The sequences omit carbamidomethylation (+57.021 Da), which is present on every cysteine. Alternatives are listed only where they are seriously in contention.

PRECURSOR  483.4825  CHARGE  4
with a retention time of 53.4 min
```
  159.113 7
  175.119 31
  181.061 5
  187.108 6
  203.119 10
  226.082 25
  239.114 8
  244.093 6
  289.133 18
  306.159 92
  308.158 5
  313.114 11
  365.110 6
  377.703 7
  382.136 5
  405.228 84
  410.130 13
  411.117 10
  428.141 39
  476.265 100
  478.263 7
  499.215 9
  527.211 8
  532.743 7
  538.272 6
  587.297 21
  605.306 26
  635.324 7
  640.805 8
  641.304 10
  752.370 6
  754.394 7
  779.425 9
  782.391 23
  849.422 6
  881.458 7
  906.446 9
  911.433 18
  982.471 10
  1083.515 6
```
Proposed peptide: ENSDVK[GG]THGPFEAVMR (0.99)
Modifications: a diglycine remnant of ubiquitin on K6 | Molecular formula: C81H127N25O28S | Calculated monoisotopic mass: 1929.9003 Da | Intensity explained: 73% | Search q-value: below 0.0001 | Protein: E3 ubiquitin-protein ligase RNF213 (RNF213, Q63HN8) | Residues: 3961-3976 | Precursor neutral mass: 1929.901 Da | Residues whose order the peaks leave open: E1-N2, S3-H8
Peak labels:
- 175.119: y1
- 203.119: y3²⁺
- 226.082: b2-H2O
- 239.114: int TH
- 244.093: b2
- 289.133: y2-NH3
- 306.159: y2
- 313.114: b3-H2O
- 405.228: y3
- 428.141: b4-H2O
- 476.265: y4
- 527.211: b5-H2O
- 532.743: b9-H2O²⁺
- 538.272: int K[GG]THG
- 587.297: y5-H2O
- 605.306: y5
- 752.370: y6
- 849.422: y7
- 906.446: y8

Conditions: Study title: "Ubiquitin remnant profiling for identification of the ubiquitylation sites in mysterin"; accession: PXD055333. Sample from Homo sapiens. Recorded for this sample: strain: HEK293T; material: cells; genotype: mysterin RZ finger mutant (H4509A) overexpression; extract: K-ε-GG ubiquitin remnant peptide enrichment. Proteins were cut into peptides with trypsin. Instrument = Orbitrap Fusion Lumos; fragmentation = HCD.